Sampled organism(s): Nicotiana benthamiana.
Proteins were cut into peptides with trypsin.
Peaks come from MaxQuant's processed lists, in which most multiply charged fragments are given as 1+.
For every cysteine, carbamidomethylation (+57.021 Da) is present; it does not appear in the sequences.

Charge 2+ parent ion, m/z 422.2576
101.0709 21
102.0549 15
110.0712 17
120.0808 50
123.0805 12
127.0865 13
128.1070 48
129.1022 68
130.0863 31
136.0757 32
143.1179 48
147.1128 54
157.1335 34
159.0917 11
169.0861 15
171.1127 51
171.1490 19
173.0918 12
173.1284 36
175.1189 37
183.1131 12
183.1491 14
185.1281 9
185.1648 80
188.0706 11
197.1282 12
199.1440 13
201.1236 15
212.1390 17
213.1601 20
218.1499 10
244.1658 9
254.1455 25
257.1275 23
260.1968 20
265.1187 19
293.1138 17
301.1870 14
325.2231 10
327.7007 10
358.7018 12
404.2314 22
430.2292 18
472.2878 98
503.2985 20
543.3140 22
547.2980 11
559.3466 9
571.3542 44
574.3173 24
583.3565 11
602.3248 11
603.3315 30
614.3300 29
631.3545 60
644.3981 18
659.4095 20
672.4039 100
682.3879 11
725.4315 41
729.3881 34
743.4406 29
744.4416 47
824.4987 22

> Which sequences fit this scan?
VLQVWAK - 99%

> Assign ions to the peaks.
- imm(Q), 101.07
- y1-H2O, 129.10
- y1-NH3, 130.09
- y1, 147.11
- imm(W), 159.09
- a2, 185.16
- y2-NH3, 201.12
- b2, 213.16
- y2, 218.15
- y3, 404.23
- y4, 503.30
- y5-NH3, 614.33
- y5, 631.35
- y6, 744.44

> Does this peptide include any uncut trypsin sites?
No missed sites.